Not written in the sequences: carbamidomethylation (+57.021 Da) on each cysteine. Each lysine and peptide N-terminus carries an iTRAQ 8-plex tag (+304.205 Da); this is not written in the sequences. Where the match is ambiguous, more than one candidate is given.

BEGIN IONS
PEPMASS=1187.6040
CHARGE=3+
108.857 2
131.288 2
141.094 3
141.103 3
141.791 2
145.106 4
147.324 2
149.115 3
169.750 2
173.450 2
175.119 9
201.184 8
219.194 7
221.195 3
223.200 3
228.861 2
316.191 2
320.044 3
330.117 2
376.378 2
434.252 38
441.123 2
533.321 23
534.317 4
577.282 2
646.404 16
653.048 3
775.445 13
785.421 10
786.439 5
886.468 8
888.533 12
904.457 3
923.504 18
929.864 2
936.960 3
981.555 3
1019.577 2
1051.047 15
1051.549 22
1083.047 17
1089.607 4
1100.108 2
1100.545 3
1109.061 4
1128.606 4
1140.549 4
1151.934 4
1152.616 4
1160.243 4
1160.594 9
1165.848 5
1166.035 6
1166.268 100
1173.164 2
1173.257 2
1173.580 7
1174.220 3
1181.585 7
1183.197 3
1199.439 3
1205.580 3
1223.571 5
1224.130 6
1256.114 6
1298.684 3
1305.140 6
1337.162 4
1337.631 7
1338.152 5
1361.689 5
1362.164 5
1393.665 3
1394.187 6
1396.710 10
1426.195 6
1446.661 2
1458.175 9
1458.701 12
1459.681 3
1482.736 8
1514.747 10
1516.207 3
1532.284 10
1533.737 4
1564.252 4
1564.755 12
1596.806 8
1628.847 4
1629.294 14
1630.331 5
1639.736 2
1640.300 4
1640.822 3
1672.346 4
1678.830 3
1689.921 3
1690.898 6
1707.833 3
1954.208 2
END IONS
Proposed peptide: Q(deam)VIELYTEDGM(ox)DRPFFAVIETPGSGNVVR
Confidence: 0.98
Elemental formula: C151[13C]7H246N39[15N]O51S
Precursor mass error: +2.5 ppm
Share of listed intensity explained: 52%
Backbone bonds with an ion: 15 of 28
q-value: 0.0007
Protein's organism: Phaeodactylum tricornutum
Observed mass: 3559.790 Da
Order not shown by the fragments: Y6-T7, G10-D12, P14-F16, A17-V18, I19-E20, P22-V28
Annotated peaks:
- 1166.268: parent-CH4SO+++
- 434.252: b1
- 533.321: b2
- 923.504: y17++
- 1083.047: y20++
- 646.404: b3
- 775.445: b4
- 888.533: b5
- 1564.755: y28++ 13C
- 1514.747: y27++
- 1396.710: b9
- 785.421: y8
- 1458.175: y26++
- 175.119: y1
- 886.468: y9
- 1482.736: y27-CH4SO++
- 1181.585: parent-H2O+++
- 1426.195: y26-CH4SO++
- 1338.152: b20++
- 1128.606: y11
- 1140.549: y21++
- 1152.616: b7
- 1564.252: y28++
- 1298.684: y13
- 1689.921: y16
- 1393.665: y25++

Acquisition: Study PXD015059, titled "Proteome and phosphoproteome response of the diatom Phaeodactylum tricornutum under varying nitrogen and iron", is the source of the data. The sample under study is from Phaeodactylum tricornutum. Experimental condition: material: cells. Protein digestion was performed with trypsin. Instrument: LTQ Orbitrap Velos.